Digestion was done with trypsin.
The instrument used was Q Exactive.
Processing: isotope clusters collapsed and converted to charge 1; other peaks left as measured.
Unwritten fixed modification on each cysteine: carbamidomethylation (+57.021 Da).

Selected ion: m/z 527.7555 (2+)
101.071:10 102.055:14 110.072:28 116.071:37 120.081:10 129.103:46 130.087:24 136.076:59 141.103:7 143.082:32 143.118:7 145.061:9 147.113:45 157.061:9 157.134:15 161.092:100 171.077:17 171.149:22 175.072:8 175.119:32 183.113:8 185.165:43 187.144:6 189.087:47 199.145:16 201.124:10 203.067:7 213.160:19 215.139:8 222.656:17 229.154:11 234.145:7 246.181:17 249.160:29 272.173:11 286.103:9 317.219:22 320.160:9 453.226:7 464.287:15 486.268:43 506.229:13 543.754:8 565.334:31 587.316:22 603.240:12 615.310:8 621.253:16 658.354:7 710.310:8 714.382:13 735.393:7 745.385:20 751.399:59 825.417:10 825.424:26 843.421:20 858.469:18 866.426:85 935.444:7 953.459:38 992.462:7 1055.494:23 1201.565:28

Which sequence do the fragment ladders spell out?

Precursor: m/z 527.7555; charge: 2+; neutral mass: 1053.496 Da.

y series, read from the C-terminus, starting from water plus a proton (19.018):
y1 147.113: +128.095 = K
y2 246.181: +99.068 = V
y3 317.219: +71.038 = A
y4 464.287: +147.068 = F
y5 565.334: +101.047 = T
y(n) 751.399: +186.065 = a gap, perhaps W, or A + D, or E + G
y(n) 866.426: +115.027 = D
y(n) 953.459: +87.033 = S
Step from the last y ion to MH+: 101.04 = T

Putting the steps together: TSD[186.065]TFAVK. This is not a full sequence.

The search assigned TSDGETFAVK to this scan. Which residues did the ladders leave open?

186.065 = GE (calculated 186.064)
Whole peptide: calculated 1053.498 Da, measured 1053.496.

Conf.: very high
Matched peaks:
y1: 147.113
y2: 246.181
y3: 317.219
y4: 464.287
y5: 565.334
y7: 751.399
y8: 866.426
y9: 953.459
b2: 189.087
y1-H2O: 129.103
y1-NH3: 130.087
y2-NH3: 229.154
y9-H2O: 935.444
b2-H2O: 171.077
b3-H2O: 286.103
a2: 161.092
internal TFA: 320.160
immonium E: 102.055
immonium F: 120.081